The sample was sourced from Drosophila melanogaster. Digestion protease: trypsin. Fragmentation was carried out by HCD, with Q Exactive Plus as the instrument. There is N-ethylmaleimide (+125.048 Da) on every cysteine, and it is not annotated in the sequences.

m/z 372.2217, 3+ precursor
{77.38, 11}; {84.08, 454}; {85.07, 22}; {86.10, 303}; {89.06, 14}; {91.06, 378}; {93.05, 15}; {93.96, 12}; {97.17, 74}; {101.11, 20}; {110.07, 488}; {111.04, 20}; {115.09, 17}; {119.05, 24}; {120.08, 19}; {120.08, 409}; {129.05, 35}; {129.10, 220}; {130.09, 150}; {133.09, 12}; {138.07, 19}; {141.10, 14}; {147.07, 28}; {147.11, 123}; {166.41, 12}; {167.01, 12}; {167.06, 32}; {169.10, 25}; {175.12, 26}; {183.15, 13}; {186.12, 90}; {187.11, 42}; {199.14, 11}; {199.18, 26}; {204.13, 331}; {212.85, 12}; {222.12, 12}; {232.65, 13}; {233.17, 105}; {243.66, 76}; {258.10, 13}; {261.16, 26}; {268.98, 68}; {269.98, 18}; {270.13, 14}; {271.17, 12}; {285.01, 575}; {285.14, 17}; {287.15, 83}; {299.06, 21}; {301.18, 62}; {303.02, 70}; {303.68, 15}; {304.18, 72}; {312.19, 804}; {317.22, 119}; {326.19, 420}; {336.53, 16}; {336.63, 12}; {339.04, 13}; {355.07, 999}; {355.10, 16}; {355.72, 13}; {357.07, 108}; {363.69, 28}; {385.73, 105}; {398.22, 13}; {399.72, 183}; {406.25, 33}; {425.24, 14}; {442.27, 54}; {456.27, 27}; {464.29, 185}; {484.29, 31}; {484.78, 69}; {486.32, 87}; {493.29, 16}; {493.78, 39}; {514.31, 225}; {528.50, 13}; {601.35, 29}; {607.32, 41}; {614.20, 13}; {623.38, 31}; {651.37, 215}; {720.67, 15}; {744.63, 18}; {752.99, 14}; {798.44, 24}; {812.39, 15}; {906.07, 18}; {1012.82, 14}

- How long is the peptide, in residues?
  Residue count: 9.

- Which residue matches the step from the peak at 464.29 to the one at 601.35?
  The spacing of 137.06 matches histidine (H), whose residue mass is 137.06.

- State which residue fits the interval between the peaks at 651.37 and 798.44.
  Spacing 147.07 -> phenylalanine (F), residue mass 147.07.

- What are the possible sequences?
  FRPLHFIGK - high, 99%

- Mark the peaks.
  110.07: imm. H, 84.08: imm. K-NH3, 326.19: b5 2+, 120.08: imm. F, 204.13: y2, 86.10: imm. L/I, 514.31: b4, 129.10: y1-H2O, 651.37: b5, 464.29: y4, 399.72: b6 2+, 130.09: y1-NH3, 147.11: y1, 317.22: y3, 233.17: internal FI-CO, 186.12: y2-H2O, 486.32: a4, 287.15: b2-NH3, 304.18: b2, 484.78: b8 2+, 301.18: y5 2+, 187.11: y2-NH3, 406.25: y7 2+, 623.38: a5, 601.35: y5, 456.27: b7 2+, 261.16: internal FI, 798.44: b6, 101.11: imm. K, 285.14: internal HF, 232.65: y4 2+, 398.22: internal LHF, 271.17: y7 3+